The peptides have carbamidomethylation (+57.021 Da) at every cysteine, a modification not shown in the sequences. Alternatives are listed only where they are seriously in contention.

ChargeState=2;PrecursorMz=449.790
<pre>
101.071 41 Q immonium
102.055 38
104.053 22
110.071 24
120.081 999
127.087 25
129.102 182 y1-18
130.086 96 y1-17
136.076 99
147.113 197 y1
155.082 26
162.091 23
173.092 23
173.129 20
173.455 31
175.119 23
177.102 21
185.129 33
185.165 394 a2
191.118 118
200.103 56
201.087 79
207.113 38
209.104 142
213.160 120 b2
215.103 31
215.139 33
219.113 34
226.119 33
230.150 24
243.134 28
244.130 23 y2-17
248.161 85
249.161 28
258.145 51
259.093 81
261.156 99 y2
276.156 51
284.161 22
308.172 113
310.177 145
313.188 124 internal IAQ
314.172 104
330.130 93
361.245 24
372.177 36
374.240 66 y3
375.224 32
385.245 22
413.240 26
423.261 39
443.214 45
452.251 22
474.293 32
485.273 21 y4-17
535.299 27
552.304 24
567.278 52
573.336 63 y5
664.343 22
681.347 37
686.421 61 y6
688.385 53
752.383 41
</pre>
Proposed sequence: IVIAQINK
Confidence: firm
Formula: C41H75N11O11; Calculated mass: 897.5648 Da; Backbone bonds with an ion: 5 of 7; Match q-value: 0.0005; Species: Fusobacterium nucleatum
Apparently also in the isolation window: FAEELYK (2+), giving 219.113 [b2], 310.177 [y2], 423.261 [y3], 552.304 [y4], 681.347 [y5], 752.383 [y6]

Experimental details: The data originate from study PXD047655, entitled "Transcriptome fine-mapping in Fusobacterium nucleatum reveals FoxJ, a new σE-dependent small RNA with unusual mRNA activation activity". The sample analysed here came from Fusobacterium nucleatum subsp. nucleatum ATCC 23726. Experimental condition: strain: ATCC 23726; material: cells; genome: NZ_CP028109.1. Proteins were cut into peptides with trypsin. Setup: Orbitrap Fusion, HCD.